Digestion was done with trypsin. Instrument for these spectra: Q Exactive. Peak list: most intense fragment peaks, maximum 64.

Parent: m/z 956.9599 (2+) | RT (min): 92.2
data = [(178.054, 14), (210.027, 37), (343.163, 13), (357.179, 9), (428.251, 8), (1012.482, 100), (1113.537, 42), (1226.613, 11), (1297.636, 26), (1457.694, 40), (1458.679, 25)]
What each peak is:
1012.482,y10
1113.537,y11
1226.613,y12
1297.636,y13
1457.694,y14
357.179,b4
343.163,internal GDAV
Proposed peptide: IGDAVC[+57.0215]ALTPGGGYAEYAK, probability 90%
Molecular formula: C84H129N21O28S
Mass error: +0.8 ppm
Bond coverage: 6 of 18
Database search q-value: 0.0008
Precursor neutral mass: 1911.905 Da
Residues whose order the peaks leave open: I1-A4, P10-K19